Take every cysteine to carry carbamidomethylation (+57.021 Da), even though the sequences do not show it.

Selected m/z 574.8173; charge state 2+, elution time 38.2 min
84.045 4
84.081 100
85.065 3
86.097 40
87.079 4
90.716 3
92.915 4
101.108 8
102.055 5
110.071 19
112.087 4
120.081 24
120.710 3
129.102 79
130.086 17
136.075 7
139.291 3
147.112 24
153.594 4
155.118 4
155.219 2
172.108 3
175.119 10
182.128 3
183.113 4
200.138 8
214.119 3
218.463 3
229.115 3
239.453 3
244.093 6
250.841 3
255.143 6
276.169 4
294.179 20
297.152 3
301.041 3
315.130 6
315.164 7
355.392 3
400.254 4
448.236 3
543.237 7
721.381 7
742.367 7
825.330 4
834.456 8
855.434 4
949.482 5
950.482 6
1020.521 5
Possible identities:
1) KADIANEIFK [0.99]
Modifications: none; Intensity explained: 75%; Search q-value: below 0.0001; Protein match: Integration host factor subunit alpha (ihfA, A0A0K2GJN3); Position in protein: 3-12
Peak labels:
147.112 → y1
294.179 → y2
721.381 → y6
834.456 → y7
949.482 → y8
1020.521 → y9
200.138 → b2
315.164 → b3
742.367 → b7
855.434 → b8
129.102 → y1-H2O
130.086 → y1-NH3
276.169 → y2-H2O
182.128 → b2-H2O
183.113 → b2-NH3
297.152 → b3-H2O
101.108 → a1
315.130 → int(ANE)
84.045 → immonium E-H2O
84.081 → immonium K-NH3
86.097 → immonium L/I
102.055 → immonium E
120.081 → immonium F

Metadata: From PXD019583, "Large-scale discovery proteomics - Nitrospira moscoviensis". Species of origin: Nitrospira moscoviensis. Recorded for this sample: run type: fraction series; strain: M-1; genome: NZ_CP011801.1; material: cells; medium: NOB mineral salts medium with nitrite; setting: membrane bioreactor, steady state; extract: soluble protein fraction, high pH reversed-phase fractionated; fraction: high pH fraction 8. Protein cleavage by trypsin. Run on Q Exactive.